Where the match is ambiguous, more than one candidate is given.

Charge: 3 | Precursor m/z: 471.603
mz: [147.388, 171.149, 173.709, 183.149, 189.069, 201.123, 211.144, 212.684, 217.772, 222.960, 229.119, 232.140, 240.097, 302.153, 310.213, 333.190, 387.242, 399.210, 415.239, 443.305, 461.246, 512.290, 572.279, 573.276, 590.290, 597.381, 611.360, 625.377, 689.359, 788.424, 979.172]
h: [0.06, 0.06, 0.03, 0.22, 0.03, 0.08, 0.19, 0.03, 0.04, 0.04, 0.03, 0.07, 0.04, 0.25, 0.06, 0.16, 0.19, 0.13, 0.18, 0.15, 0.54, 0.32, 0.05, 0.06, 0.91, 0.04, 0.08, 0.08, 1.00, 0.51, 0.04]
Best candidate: IGMIPIVVEQTGR - 50% or LGMIPIVVEQTGR - 50%
I/L variants: identical fragment masses.
Measured neutral mass: 1411.787 Da
Peak labels (first sequence): 232.140 -> y2; 333.190 -> y3; 461.246 -> y4; 590.290 -> y5; 689.359 -> y6; 788.424 -> y7; 302.153 -> b3; 415.239 -> b4; 512.290 -> b5; 625.377 -> b6; 572.279 -> y5-H2O; 387.242 -> a4; 597.381 -> a6; 183.149 -> internal IP-CO; 189.069 -> internal GM; 201.123 -> internal VE-CO; 211.144 -> internal IP; 229.119 -> internal VE; 310.213 -> internal PIV

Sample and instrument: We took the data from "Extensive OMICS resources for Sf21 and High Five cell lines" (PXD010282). Species in the dataset: Spodoptera frugiperda and Trichoplusia ni. The sample: strain: High Five; material: cells; extract: tryptic peptides, high pH reversed-phase prefractionated; method: MaxQuant Andromeda peak list, HCD FTMS. The peptides result from digestion with trypsin. The software merged each recognised isotope cluster into one peak at charge 1.